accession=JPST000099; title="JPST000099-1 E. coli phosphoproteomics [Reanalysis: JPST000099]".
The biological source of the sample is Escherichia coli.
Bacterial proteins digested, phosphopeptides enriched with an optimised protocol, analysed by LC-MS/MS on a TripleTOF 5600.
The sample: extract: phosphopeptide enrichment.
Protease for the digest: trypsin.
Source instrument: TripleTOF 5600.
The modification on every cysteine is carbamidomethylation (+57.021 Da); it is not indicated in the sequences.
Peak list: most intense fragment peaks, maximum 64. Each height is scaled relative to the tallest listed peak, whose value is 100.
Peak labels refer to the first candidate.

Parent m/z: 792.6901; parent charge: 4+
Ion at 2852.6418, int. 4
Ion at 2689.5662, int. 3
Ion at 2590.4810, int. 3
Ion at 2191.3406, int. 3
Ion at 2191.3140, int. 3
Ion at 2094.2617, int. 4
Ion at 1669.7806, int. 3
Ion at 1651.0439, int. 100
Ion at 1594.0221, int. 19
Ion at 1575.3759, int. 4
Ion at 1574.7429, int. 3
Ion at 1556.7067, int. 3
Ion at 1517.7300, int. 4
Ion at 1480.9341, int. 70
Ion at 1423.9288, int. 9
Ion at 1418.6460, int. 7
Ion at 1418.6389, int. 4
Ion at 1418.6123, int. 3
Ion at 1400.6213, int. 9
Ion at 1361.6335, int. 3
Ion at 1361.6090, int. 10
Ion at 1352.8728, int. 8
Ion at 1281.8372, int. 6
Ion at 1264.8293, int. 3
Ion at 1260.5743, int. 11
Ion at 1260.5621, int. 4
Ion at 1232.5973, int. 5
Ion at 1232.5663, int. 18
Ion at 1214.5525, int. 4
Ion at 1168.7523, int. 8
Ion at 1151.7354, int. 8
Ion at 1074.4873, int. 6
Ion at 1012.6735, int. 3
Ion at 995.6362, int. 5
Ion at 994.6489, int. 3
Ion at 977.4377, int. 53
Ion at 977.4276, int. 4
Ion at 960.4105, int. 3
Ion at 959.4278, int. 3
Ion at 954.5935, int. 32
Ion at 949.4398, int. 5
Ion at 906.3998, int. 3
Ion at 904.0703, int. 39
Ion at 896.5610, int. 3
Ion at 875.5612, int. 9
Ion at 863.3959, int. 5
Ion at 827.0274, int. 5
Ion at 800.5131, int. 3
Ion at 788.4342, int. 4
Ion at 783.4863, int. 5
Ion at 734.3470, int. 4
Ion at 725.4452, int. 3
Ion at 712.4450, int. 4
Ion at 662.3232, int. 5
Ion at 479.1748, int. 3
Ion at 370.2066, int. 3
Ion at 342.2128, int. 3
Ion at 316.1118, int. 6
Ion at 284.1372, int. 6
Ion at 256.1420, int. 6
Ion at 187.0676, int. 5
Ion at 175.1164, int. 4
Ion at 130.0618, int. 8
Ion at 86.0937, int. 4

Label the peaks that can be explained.
86.0937 (Imm-L/I), 175.1164 (y1), 187.0676 (b2), 316.1118 (b3), 479.1748 (b4), 734.3470 (b6), 783.4863 (y7-NH3), 788.4342 (precursor-NH3^4+), 800.5131 (y7), 863.3959 (b7), 875.5612 (y18^2+), 896.5610 (y8-NH3), 904.0703 (y19^2+), 949.4398 (a8), 954.5935 (y20^2+), 959.4278 (b8-H2O), 960.4105 (b8-NH3), 977.4276 (b8), 994.6489 (y9-H2O), 995.6362 (y9-NH3), 1012.6735 (y9), 1074.4873 (b9), 1151.7354 (y11-NH3), 1168.7523 (y11), 1232.5663 (a10), 1260.5621 (b10), 1264.8293 (y12-NH3), 1281.8372 (y12), 1352.8728 (y13), 1361.6090 (b11), 1400.6213 (b12-H2O), 1418.6389 (b12), 1423.9288 (y14), 1480.9341 (y15), 1517.7300 (b13), 1556.7067 (b14-H2O), 1574.7429 (b14), 1594.0221 (y16), 1651.0439 (y17), 1669.7806 (b15-H2O), 2094.2617 (y21), 2191.3140 (y22), 2590.4810 (y25), 2689.5662 (y26), 2852.6418 (y27)

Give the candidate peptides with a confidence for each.
* ADEYVRENPWTGVGIGAAIGVVLGVLLSRR | 0.99

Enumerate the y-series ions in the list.
y1, y7, y9, y11, y12, y13, y14, y15, y16, y17, y18, y19, y20, y21, y22, y25, y26 and y27.

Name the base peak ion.
For m/z 1651.0439, the assignment is y17: the last 17 residues (GIGAAIGVVLGVLLSRR), charge 1+.

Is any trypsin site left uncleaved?
2 missed: after R6 and R29.

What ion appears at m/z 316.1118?
The ion at m/z 316.1118 is b3, corresponding to the first 3 residues (ADE), charge 1+.